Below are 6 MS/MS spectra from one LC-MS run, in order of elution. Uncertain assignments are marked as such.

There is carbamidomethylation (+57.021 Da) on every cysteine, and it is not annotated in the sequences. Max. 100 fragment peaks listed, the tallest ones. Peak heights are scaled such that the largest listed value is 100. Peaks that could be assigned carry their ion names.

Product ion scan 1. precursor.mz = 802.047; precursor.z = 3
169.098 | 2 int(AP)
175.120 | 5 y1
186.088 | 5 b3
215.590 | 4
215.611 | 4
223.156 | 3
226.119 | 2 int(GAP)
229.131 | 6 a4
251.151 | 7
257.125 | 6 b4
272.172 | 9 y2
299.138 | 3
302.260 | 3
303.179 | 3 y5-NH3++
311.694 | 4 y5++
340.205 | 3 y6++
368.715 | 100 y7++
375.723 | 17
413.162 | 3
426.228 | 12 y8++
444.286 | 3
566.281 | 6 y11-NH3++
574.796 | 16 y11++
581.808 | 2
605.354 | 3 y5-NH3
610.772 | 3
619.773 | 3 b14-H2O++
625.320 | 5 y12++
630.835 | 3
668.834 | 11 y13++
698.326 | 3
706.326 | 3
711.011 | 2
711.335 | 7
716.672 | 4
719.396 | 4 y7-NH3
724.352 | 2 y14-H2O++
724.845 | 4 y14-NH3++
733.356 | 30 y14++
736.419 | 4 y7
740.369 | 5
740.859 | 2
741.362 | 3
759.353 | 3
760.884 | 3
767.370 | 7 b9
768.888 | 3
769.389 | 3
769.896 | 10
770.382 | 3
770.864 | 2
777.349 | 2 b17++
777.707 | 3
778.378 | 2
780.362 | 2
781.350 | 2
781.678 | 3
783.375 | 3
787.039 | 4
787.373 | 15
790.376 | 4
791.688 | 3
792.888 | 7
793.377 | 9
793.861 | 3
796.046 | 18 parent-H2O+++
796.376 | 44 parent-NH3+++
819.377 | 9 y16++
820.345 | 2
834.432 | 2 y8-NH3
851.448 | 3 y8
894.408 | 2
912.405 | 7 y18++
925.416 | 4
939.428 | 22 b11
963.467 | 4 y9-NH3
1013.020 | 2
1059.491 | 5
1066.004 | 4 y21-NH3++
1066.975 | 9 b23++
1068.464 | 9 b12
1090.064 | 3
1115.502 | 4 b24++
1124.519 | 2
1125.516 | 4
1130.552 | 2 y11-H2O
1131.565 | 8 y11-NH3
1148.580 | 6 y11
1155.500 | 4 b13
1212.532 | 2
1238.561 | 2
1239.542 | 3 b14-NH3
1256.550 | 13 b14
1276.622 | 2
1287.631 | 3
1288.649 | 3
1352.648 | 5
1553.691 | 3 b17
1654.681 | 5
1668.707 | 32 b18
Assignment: AGGAPGR[Methyl]GEGDESTPAEDGGPPRPR
Match confidence: 0.80

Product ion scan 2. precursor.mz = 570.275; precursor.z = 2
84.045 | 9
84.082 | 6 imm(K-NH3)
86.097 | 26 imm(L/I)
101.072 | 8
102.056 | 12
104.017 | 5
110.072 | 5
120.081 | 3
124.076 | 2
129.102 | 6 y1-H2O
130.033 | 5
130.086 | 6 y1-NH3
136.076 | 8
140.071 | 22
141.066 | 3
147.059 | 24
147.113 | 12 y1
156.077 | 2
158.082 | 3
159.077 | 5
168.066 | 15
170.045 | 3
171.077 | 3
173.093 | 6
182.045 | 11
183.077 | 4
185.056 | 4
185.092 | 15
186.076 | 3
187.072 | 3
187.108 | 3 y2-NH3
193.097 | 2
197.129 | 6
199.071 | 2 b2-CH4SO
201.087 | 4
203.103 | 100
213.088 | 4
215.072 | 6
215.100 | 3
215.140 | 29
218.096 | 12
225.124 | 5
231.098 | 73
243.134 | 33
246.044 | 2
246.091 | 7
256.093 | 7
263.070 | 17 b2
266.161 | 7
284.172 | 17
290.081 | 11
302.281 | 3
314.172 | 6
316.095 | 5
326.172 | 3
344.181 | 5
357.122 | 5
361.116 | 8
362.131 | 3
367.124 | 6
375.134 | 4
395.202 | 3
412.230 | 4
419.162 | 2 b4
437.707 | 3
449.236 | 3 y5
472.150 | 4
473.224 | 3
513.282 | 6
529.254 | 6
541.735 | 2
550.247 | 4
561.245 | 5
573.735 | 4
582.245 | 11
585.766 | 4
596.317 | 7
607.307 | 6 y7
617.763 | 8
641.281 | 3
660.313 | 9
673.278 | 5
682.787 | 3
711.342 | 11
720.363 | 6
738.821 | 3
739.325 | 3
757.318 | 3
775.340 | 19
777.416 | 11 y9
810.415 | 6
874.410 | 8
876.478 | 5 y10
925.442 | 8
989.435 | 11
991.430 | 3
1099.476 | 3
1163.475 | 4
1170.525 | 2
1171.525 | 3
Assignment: DM[Oxidation]VGISATGSGK at M+1
Match confidence: 0.80

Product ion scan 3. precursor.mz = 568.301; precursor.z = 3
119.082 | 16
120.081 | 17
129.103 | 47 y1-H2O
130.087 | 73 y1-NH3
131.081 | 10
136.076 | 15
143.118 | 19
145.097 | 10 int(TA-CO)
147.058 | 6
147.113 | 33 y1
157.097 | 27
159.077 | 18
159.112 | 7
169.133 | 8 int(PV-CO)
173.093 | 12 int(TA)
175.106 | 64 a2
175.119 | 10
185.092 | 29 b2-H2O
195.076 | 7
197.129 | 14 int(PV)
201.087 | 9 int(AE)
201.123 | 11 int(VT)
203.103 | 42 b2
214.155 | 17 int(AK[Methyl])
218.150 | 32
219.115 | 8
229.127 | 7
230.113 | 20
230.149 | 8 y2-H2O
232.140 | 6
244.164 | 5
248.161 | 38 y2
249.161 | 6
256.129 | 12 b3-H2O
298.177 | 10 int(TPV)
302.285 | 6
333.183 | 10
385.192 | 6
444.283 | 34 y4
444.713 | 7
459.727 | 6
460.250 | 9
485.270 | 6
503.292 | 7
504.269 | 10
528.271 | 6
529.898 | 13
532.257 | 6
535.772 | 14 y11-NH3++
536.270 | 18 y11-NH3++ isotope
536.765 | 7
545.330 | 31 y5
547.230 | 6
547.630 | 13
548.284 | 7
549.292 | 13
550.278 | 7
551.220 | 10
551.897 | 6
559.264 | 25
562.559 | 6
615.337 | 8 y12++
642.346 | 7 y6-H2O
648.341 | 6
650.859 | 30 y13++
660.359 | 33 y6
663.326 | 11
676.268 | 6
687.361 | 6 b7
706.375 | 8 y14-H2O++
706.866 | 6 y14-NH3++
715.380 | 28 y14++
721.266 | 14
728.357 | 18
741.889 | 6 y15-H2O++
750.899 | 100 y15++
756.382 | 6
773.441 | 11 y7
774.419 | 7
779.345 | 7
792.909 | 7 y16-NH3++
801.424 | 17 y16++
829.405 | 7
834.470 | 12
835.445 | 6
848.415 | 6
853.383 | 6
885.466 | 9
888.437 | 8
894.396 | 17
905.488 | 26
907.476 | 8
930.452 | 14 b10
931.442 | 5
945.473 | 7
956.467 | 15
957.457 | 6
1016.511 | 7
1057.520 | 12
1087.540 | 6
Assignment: TTAEAK[Methyl]AAGDIDTPVTK
Match confidence: 0.85
Theoretical neutral mass: 1701.8785 Da
Explained intensity: 55%
Bonds covered: 12 of 16
Protein match: Mannitol 1-phosphate dehydrogenase (MPDH1, D7FMJ8)

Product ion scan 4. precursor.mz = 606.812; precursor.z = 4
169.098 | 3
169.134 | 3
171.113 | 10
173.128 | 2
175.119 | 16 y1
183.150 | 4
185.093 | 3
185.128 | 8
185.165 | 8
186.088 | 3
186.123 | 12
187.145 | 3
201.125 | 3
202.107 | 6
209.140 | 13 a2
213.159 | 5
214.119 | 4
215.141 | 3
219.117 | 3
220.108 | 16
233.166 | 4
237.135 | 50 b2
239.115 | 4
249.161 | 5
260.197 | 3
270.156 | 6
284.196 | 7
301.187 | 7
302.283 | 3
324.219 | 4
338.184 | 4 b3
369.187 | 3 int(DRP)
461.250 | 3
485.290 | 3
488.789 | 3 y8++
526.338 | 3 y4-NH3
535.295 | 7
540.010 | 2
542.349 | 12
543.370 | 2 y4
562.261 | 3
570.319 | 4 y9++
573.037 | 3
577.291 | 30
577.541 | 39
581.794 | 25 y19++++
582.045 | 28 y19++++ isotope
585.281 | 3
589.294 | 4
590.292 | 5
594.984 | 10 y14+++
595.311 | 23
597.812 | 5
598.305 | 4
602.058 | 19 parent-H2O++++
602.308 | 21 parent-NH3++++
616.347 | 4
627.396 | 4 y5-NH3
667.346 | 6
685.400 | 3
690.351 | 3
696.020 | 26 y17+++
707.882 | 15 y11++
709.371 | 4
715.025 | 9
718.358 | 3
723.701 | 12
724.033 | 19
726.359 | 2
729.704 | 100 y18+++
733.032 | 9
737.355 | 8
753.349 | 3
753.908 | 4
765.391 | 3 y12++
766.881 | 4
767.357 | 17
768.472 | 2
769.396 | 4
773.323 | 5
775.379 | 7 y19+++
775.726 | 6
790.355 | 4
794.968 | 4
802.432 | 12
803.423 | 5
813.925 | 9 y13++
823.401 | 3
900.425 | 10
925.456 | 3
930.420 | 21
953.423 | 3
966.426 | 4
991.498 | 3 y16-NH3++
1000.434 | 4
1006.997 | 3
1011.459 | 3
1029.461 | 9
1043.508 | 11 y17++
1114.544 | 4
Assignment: VHTSTDRPDFQYGQFTVIRR at M+1
Match confidence: 0.99
Theoretical neutral mass: 2422.2142 Da
Explained intensity: 43%
Bonds covered: 11 of 19
Protein match: Sorting nexin 1 (SNX1, D8LM83)

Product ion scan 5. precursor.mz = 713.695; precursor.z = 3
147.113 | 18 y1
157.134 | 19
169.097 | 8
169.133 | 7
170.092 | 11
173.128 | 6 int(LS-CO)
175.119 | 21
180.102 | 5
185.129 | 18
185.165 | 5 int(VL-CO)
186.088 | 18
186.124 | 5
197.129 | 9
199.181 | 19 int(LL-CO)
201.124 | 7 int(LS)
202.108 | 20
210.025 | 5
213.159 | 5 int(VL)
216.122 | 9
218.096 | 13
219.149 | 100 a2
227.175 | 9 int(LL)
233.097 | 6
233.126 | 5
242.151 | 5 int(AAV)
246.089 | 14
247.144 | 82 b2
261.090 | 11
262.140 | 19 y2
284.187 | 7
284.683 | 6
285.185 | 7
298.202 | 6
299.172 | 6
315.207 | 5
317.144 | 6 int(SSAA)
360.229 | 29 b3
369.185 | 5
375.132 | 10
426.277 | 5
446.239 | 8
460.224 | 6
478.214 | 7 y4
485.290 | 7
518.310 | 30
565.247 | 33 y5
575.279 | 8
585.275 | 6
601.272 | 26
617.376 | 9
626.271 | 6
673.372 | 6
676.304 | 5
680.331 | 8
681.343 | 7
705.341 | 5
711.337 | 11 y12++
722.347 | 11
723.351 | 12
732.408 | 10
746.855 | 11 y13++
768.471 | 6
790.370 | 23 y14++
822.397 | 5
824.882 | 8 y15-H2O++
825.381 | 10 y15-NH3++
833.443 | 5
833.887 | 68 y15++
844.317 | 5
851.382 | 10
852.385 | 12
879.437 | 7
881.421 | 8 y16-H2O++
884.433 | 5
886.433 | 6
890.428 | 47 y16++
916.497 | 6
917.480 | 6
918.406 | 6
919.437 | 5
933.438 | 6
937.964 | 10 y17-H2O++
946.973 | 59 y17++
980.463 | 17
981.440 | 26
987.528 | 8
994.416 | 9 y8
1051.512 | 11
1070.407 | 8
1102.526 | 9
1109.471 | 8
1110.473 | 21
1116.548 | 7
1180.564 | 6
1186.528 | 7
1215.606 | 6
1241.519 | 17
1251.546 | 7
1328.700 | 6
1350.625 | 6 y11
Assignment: FVLLSSAAVTRPNW[Dioxidation]SSEDK
Match confidence: 0.85
Theoretical neutral mass: 2138.0644 Da
Explained intensity: 48%
Bonds covered: 12 of 18
Protein match: NAD(P)-binding domain-containing protein (Esi_0120_0054, D7FIH3)

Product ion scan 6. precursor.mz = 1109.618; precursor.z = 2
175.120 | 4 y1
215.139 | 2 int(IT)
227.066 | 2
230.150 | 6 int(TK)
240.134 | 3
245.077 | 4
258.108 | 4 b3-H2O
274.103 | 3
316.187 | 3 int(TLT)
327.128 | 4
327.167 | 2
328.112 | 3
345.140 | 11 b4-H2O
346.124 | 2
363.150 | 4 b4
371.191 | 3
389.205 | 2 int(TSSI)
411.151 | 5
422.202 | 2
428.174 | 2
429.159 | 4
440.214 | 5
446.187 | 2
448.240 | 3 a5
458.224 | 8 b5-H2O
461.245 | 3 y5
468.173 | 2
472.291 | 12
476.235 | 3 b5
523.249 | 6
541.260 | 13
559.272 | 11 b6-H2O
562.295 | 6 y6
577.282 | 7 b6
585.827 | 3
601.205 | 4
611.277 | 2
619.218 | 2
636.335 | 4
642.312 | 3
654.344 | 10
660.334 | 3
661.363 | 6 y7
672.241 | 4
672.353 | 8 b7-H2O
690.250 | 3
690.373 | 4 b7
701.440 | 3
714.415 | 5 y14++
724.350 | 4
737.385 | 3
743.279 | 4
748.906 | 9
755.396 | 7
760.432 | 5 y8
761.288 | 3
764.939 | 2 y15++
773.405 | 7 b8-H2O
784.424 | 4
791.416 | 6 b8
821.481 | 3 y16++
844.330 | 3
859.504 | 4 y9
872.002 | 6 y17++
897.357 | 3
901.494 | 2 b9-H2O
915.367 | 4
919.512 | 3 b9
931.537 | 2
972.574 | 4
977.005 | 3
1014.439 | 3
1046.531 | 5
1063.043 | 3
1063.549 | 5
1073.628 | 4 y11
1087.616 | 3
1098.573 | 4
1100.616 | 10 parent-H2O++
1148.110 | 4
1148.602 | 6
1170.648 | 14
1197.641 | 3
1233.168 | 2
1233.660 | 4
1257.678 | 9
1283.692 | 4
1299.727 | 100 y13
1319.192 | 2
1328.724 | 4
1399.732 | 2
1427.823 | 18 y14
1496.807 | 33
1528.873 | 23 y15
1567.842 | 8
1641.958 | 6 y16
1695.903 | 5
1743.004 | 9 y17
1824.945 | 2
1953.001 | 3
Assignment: STSSITLTKPETIVVVTGATGR
Match confidence: 0.99
Theoretical neutral mass: 2217.2216 Da
Explained intensity: 50%
Bonds covered: 13 of 21
Protein match: NAD(P)-binding domain-containing protein (Esi_0120_0054, D7FIH3)
Termini: one end was not made by the enzyme

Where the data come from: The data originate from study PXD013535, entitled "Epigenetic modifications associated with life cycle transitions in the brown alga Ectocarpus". Source species: Ectocarpus siliculosus. Conditions of this sample: strain: Ec32; material: histones from isolated nuclei; extract: acid-extracted histones, SDS-PAGE gel band, protease digest. The proteins had been digested by trypsin. Precursors were fragmented using HCD; instrument: Q Exactive HF-X.